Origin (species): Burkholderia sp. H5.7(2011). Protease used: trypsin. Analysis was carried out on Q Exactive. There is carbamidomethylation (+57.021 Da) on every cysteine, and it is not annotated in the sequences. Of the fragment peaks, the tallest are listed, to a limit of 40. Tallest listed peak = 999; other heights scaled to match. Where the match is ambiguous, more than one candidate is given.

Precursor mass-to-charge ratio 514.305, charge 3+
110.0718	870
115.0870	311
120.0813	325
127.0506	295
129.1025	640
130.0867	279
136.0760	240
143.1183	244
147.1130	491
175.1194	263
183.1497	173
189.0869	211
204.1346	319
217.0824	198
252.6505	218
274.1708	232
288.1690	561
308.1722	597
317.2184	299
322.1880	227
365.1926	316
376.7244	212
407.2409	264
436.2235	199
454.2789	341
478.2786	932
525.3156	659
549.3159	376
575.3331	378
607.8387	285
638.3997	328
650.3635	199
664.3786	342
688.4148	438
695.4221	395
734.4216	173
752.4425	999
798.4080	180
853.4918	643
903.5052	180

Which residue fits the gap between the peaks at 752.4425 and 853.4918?
The match is threonine (T): gap 101.0493, residue mass 101.0477.

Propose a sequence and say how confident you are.
IGHVAPLTGGIAHLGK (99%)

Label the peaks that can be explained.
y1 147.11
y2 204.13
y3 317.22
y4 454.28
y5 525.32
y6 638.40
y7 695.42
y8 752.44
y8^2 376.72
y9 853.49
b3 308.17
b4 407.24
b5 478.28
b6 575.33
b6^2 288.17
b7 688.41
b10 903.51
y1-H2O 129.10
y1-NH3 130.09
a2 143.12
int(IAH) 322.19
int(GHVA) 365.19
Imm-H 110.07

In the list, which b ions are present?
b3, b4, b5, b6, b7 and b10.

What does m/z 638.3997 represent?
m/z 638.3997 is labelled y6, which refers to the last 6 residues (IAHLGK), charge 1+.